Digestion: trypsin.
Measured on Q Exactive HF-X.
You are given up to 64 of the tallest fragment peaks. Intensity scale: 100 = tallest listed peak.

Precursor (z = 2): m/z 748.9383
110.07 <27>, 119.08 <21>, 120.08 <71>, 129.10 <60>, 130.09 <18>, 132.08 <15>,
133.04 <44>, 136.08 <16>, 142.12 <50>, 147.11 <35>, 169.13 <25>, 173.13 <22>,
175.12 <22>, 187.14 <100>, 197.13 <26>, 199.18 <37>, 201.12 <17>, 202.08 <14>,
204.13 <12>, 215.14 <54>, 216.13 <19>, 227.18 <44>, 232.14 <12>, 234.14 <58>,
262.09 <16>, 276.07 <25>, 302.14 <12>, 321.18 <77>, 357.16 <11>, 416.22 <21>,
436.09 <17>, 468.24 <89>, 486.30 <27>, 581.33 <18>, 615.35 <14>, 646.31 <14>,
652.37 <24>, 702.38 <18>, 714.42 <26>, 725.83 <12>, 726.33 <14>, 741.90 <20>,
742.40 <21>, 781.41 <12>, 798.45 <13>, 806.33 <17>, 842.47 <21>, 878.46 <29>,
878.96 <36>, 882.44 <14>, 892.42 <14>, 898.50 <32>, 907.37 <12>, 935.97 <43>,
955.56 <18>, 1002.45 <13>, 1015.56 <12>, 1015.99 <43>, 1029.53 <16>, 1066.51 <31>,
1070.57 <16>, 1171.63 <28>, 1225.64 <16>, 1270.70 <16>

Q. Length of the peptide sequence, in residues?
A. It has 13 residues.

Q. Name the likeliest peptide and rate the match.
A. ILVTDLQVEPTLR
Confidence: confident

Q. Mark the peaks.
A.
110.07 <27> none, 119.08 <21> none, 120.08 <71> none, 129.10 <60> none, 130.09 <18> none, 132.08 <15> none,
133.04 <44> none, 136.08 <16> none, 142.12 <50> none, 147.11 <35> none, 169.13 <25> none, 173.13 <22> none,
175.12 <22> y1, 187.14 <100> none, 197.13 <26> none, 199.18 <37> a2, 201.12 <17> none, 202.08 <14> none,
204.13 <12> none, 215.14 <54> none, 216.13 <19> none, 227.18 <44> b2, 232.14 <12> none, 234.14 <58> none,
262.09 <16> none, 276.07 <25> none, 302.14 <12> none, 321.18 <77> none, 357.16 <11> none, 416.22 <21> none,
436.09 <17> none, 468.24 <89> none, 486.30 <27> y4, 581.33 <18> none, 615.35 <14> y5, 646.31 <14> none,
652.37 <24> none, 702.38 <18> none, 714.42 <26> y6, 725.83 <12> none, 726.33 <14> none, 741.90 <20> none,
742.40 <21> none, 781.41 <12> none, 798.45 <13> none, 806.33 <17> none, 842.47 <21> y7, 878.46 <29> none,
878.96 <36> none, 882.44 <14> none, 892.42 <14> none, 898.50 <32> none, 907.37 <12> none, 935.97 <43> none,
955.56 <18> y8, 1002.45 <13> none, 1015.56 <12> none, 1015.99 <43> none, 1029.53 <16> none, 1066.51 <31> none,
1070.57 <16> y9, 1171.63 <28> y10, 1225.64 <16> none, 1270.70 <16> y11

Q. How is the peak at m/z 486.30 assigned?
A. The annotation at m/z 486.30 is y4, which stands for the last 4 residues (PTLR), charge 1+.

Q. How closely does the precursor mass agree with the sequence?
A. Taking 748.9378 as the calculated m/z, the error equals +0.7 ppm.

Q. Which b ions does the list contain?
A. b2.